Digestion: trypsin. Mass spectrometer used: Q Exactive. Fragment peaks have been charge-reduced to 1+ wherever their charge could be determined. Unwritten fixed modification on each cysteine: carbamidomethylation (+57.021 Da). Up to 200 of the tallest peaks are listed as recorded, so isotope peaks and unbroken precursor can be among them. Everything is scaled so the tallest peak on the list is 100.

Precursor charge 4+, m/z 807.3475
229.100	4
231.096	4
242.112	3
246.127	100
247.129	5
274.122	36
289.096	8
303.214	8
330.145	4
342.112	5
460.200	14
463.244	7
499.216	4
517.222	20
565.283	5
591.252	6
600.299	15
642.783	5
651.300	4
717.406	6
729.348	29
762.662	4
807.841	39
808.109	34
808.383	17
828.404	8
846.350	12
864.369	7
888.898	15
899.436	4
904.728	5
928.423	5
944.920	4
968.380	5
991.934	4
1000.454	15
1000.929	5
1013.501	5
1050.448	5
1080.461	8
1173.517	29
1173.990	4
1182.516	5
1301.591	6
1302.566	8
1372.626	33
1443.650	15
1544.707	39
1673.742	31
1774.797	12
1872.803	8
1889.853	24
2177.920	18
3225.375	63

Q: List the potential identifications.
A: CIWGPSYWCQNTETAAQCNAVEHCKR - 99%

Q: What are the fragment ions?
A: y2 (303.214) | y3 (463.244) | y4 (600.299) | y5 (729.348) | y6 (828.404) | y7 (899.436) | y8 (1013.501) | y9 (1173.517) | y10 (1301.591) | y10^2 (651.300) | y11 (1372.626) | y12 (1443.650) | y13 (1544.707) | y14 (1673.742) | y15 (1774.797) | y16^2 (944.920) | b2 (274.122) | b3 (460.200) | b4 (517.222) | b7 (864.369) | b8 (1050.448) | y10-NH3^2 (642.783) | y17-NH3^2 (1000.454) | y18-NH3^2 (1080.461) | b4-H2O (499.216) | b7-H2O (846.350) | a2 (246.127) | internal TE (231.096) | internal GPS (242.112) | internal CQ (289.096) | a2+i (247.129)

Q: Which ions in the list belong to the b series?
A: b2, b3, b4, b7 and b8.